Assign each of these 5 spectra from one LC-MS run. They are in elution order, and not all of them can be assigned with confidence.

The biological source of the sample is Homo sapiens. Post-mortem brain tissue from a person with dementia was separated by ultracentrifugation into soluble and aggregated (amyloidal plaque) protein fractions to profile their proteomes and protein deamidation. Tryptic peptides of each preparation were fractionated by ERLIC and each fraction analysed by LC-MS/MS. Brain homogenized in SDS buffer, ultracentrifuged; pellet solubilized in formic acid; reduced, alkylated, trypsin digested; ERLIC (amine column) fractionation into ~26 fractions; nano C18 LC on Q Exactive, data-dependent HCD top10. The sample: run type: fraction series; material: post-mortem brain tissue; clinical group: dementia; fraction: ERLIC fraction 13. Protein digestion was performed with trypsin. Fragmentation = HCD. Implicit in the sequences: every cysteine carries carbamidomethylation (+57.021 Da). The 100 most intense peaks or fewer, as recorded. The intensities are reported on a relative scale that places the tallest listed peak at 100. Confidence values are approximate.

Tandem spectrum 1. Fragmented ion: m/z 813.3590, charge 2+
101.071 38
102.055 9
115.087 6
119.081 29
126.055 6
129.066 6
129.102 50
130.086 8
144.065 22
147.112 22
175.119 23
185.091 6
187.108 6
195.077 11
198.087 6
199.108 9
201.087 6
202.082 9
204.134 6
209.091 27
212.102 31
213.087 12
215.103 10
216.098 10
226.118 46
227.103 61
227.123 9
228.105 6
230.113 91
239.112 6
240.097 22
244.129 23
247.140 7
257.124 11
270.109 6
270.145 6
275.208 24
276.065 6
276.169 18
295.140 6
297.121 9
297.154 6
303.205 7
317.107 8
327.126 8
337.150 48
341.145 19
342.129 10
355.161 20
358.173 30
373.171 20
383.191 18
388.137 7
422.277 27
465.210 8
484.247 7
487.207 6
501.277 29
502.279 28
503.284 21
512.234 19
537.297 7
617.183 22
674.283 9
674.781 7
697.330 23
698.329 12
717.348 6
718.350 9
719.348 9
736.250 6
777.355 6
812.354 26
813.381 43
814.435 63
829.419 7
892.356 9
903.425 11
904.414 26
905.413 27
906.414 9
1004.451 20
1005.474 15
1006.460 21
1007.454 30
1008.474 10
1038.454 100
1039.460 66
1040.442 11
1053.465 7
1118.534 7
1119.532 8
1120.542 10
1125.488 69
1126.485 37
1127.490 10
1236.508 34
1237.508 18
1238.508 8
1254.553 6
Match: [+42.0106]-TTQQSPEDCDFKK
Confidence: 0.99
Share of listed intensity explained: 40%; Residues whose order the peaks leave open: T2-Q3, P6-D8
Assigned peaks: 147.112 -> y1; 275.208 -> y2; 422.277 -> y3; 537.297 -> y4; 697.330 -> y5; 1038.454 -> y8; 1125.488 -> y9; 144.065 -> b1; 373.171 -> b3; 129.102 -> y1-H2O; 130.086 -> y1-NH3; 1236.508 -> y10-NH3; 227.103 -> b2-H2O; 355.161 -> b3-H2O; 342.129 -> int PED; 358.173 -> int TQQ; 617.183 -> int PEDCD; 101.071 -> imm Q; 102.055 -> imm E; 228.105 -> b2-H2O 13C; 698.329 -> y5 13C; 1039.460 -> y8 13C; 1126.485 -> y9 13C; 1127.490 -> y9 13C2; 1237.508 -> y10-NH3 13C; 1238.508 -> y10-NH3 13C2

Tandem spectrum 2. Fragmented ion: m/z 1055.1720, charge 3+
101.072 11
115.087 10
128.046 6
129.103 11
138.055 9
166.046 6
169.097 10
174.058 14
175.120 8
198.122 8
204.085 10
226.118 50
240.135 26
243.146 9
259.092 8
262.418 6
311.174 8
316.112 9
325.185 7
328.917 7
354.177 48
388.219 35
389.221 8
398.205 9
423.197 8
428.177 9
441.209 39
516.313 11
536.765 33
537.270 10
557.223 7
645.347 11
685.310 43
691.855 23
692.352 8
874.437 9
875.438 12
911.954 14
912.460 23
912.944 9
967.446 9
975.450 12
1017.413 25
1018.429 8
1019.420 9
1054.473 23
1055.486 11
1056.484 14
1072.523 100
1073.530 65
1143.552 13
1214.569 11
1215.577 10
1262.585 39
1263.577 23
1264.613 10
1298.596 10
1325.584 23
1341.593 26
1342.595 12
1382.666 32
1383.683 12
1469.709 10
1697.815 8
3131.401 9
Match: [+43.0058]-MEEGGRDKAPVQPQQSPAAAPGGTDEKPSGK
Confidence: 0.90
Share of listed intensity explained: 59%; Residues whose order the peaks leave open: M1-Q12, P13-Q15, P17-A18, P21-D25, P28-K31
Assigned peaks: 388.219 -> y4; 516.313 -> y5; 645.347 -> y6; 1072.523 -> y11; 536.765 -> y11 2+; 1143.552 -> y12; 1382.666 -> y15; 691.855 -> y15 2+; 1469.709 -> y16; 911.954 -> y19 2+; 1341.593 -> b12; 975.450 -> b18 2+; 129.103 -> y1-H2O; 967.446 -> y20-NH3 2+; 226.118 -> int APG; 240.135 -> int PAA; 316.112 -> int EEG; 325.185 -> int PVQ; 354.177 -> int QPQ; 428.177 -> int PGGTD; 441.209 -> int PQQS; 101.072 -> imm Q; 389.221 -> y4 13C; 537.270 -> y11 2+ 13C; 692.352 -> y15 2+ 13C; 912.460 -> y19 2+ 13C; 1073.530 -> y11 13C; 1342.595 -> b12 13C

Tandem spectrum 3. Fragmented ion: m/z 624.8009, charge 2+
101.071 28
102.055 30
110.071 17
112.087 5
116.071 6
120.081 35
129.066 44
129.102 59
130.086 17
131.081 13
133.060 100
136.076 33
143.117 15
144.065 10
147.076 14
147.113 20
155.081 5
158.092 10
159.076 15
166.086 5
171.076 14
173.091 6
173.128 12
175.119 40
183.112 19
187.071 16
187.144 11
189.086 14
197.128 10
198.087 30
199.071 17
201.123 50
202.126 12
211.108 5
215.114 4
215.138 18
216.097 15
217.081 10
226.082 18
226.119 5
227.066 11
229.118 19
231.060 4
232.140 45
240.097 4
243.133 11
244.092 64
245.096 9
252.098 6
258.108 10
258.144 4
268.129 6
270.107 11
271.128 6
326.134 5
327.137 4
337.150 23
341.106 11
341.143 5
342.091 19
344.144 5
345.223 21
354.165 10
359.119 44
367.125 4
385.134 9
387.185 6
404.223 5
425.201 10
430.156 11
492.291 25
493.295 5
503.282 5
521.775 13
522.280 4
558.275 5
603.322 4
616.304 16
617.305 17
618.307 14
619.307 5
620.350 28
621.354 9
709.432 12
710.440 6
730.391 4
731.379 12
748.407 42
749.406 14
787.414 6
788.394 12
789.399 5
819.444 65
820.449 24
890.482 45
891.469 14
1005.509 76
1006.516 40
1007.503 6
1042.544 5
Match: N[+0.9840]QDAAQQFLGR
Confidence: 0.70
Could also be: NQ[+0.9840]DAAQQFLGR - 0.30
Positional isomers that this scan does not fully resolve.
Assigned peaks under the best match: 175.119 -> y1; 232.140 -> y2; 345.223 -> y3; 492.291 -> y4; 620.350 -> y5; 748.407 -> y6; 819.444 -> y7; 890.482 -> y8; 1005.509 -> y9; 244.092 -> b2; 359.119 -> b3; 430.156 -> b4; 158.092 -> y1-NH3; 215.114 -> y2-NH3; 603.322 -> y5-NH3; 731.379 -> y6-NH3; 226.082 -> b2-H2O; 227.066 -> b2-NH3; 341.106 -> b3-H2O; 342.091 -> b3-NH3; 216.097 -> a2; 258.108 -> int DAA; 101.071 -> imm Q; 112.087 -> imm R-NH3; 120.081 -> imm F; 245.096 -> b2 13C; 493.295 -> y4 13C; 621.354 -> y5 13C; 749.406 -> y6 13C; 820.449 -> y7 13C; 1006.516 -> y9 13C

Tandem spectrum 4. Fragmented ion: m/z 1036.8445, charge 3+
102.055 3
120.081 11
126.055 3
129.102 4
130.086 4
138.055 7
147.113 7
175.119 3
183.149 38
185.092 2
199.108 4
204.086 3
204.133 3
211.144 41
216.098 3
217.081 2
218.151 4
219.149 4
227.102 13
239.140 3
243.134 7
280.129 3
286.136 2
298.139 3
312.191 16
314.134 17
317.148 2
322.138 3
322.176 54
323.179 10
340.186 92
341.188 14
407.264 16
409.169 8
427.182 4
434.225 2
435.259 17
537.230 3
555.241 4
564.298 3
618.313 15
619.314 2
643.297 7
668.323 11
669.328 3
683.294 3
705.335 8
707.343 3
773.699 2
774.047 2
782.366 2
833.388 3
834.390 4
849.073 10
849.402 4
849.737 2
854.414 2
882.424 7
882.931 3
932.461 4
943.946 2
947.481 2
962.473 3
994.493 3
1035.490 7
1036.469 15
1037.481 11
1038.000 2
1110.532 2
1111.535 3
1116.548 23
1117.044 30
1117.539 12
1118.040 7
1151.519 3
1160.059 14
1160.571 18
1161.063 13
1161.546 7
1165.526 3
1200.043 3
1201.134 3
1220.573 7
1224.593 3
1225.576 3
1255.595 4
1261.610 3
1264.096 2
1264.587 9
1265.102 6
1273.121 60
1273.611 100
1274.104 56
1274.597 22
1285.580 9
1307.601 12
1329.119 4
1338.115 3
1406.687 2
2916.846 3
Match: [-17.0265]-QLPLEPESPSGQVGPRPAPPQEESPSSEAK
Confidence: 0.90
Share of listed intensity explained: 46%; Residues whose order the peaks leave open: Q1-P3, P9-V13, G14-A18, P19-E22, P25-S26, S27-E28
Assigned peaks: 147.113 -> y1; 218.151 -> y2; 434.225 -> y4; 618.313 -> y6; 705.335 -> y7; 834.390 -> y8; 1285.580 -> y12; 643.297 -> y12 2+; 882.424 -> y17 2+; 1116.548 -> y22 2+; 1160.059 -> y23 2+; 1224.593 -> y24 2+; 1273.121 -> y25 2+; 322.176 -> b3; 435.259 -> b4; 564.298 -> b5; 129.102 -> y1-H2O; 130.086 -> y1-NH3; 537.230 -> y10-H2O 2+; 1264.096 -> y25-H2O 2+; 1264.587 -> y25-NH3 2+; 1329.119 -> y26-NH3 2+; 407.264 -> a4; 314.134 -> int PES; 340.186 -> int PLE; 555.241 -> int PESPSG; 102.055 -> imm E; 323.179 -> b3 13C; 341.188 -> int PLE 13C; 619.314 -> y6 13C; 882.931 -> y17 2+ 13C; 1117.044 -> y22 2+ 13C; 1117.539 -> y22 2+ 13C2; 1118.040 -> y22 2+ 13C3

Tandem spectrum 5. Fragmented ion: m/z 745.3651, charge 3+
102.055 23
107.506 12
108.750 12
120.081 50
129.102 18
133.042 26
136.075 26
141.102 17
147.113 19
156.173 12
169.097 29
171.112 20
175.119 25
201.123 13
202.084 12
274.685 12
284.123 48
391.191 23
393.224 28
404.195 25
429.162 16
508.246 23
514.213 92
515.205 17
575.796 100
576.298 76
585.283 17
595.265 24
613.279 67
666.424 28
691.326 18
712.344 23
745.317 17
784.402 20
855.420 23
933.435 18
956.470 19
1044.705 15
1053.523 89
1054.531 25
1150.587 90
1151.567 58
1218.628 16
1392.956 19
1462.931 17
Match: [+42.0106]-VPADTEVVCAPPTAYIDFAR
Confidence: 0.90
Share of listed intensity explained: 66%; Residues whose order the peaks leave open: V1-V8, C9-A10, Y15-I16, F18-A19
Assigned peaks: 175.119 -> y1; 393.224 -> y3; 508.246 -> y4; 784.402 -> y6; 855.420 -> y7; 956.470 -> y8; 1053.523 -> y9; 1150.587 -> y10; 575.796 -> y10 2+; 691.326 -> y12 2+; 141.102 -> int PA-CO; 169.097 -> int PA; 284.123 -> int PAD; 514.213 -> int PADTE; 613.279 -> int PADTEV; 102.055 -> imm E; 120.081 -> imm F; 133.042 -> imm C(cam); 136.075 -> imm Y; 576.298 -> y10 2+ 13C; 1054.531 -> y9 13C